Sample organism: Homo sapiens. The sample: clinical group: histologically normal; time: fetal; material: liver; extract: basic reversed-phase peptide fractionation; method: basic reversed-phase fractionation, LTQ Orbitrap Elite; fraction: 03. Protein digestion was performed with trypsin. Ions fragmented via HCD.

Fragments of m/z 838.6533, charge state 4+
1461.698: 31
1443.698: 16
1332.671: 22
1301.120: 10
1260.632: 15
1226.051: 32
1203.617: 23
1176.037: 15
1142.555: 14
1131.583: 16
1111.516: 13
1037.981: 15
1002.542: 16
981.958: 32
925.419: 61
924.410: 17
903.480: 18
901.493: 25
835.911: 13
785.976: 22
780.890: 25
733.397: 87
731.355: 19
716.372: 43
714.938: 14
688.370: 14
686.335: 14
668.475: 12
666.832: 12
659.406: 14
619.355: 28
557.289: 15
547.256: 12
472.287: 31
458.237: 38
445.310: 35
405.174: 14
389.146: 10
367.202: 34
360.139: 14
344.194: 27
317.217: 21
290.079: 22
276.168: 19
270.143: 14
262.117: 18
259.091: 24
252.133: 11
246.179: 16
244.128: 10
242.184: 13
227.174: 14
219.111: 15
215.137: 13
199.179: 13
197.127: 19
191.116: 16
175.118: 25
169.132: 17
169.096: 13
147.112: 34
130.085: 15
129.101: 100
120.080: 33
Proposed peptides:
1. KFPVFNPATEEELC[+57.0215]Q[+0.9840]VEEGDKEDVDKAVK, 98%
Modified residues: carbamidomethylation on C14 and deamidation on Q15
Formula: C146H227N35O53S
Calculated monoisotopic mass: 3350.5864 Da
Precursor mass error: -0.7 ppm
Protein match: Aldehyde dehydrogenase 1A1 (ALDH1A1, P00352)
Peaks accounted for: imm F = 120.08, y1-H2O+ = 129.10, y1-NH3+ = 130.09, y1+ = 147.11, PA internal = 169.10, PV-CO internal = 169.13, PV internal = 197.13, DK internal = 244.13, y2+ = 246.18, PAT-H2O internal = 252.13, EE internal = 259.09, FN internal = 262.12, PAT internal = 270.14, b2+ = 276.17, C[+57.0215]Q[+0.9840] internal = 290.08, y3+ = 317.22, FPV internal = 344.19, TEE internal = 360.14, b6++ = 367.20, C[+57.0215]Q[+0.9840]V internal = 389.15, y4+ = 445.31, PVFN internal = 458.24, b4+ = 472.29, b10-H2O++ = 557.29, b5+ = 619.36, y6+ = 659.41, y12++ = 666.83, b12-H2O++ = 686.34, b6-NH3+ = 716.37, y13++ = 731.36, b6+ = 733.40, y14++ = 780.89, b8+ = 901.49, y8+ = 903.48, y16++ = 925.42, y17++ = 981.96, b9+ = 1002.54, y18-NH3++ = 1037.98, b10+ = 1131.58, y11+ = 1203.62, y21++ = 1226.05, b11+ = 1260.63, y12+ = 1332.67, y13-H2O+ = 1443.70, y13+ = 1461.70